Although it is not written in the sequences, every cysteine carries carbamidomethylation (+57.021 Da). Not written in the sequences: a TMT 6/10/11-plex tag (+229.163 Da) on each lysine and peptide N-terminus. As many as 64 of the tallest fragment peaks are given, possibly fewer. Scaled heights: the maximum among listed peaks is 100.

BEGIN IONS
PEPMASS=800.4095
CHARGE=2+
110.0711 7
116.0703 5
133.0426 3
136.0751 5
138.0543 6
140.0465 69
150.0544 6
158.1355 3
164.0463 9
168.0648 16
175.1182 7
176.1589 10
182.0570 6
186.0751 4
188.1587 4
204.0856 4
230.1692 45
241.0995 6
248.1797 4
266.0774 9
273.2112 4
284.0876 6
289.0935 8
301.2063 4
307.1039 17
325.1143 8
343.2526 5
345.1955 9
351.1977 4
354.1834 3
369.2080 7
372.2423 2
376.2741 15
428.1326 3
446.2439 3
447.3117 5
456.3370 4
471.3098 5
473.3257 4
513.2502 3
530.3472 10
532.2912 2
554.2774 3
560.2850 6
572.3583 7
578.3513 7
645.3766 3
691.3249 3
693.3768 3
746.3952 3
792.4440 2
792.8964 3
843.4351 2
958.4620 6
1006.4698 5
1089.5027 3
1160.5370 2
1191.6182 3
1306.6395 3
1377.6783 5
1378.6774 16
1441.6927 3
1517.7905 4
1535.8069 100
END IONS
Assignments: 376.2741 = y1 | 447.3117 = y2 | 578.3513 = y3 | 693.3768 = y4 | 792.4440 = y5 | 345.1955 = b1 | 446.2439 = b2 | 560.2850 = b3 | 1191.6182 = y9-CH4SO | 843.4351 = b6-CH4SO | 958.4620 = b7-CH4SO | 1089.5027 = b8-CH4SO | 1160.5370 = b9-CH4SO | 532.2912 = a3 | 230.1692 = whole tag
Candidate sequences:
  DTNM(+15.99)TVDMAK | very likely
Chemical formula: C60[13C]8H116N14[15N]2O23S2
Precursor error: -0.3 ppm
Backbone bonds with an ion: 8 of 9
Taxon: Nematostella vectensis
Precursor neutral mass: 1598.804 Da
Stretches of unproven order: M4-T5

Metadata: Taxon: Nematostella vectensis. Sample conditions: material: decellularized mesoglea (extracellular matrix). Digestion of the proteins employed trypsin. The mass spectrometer was Q Exactive.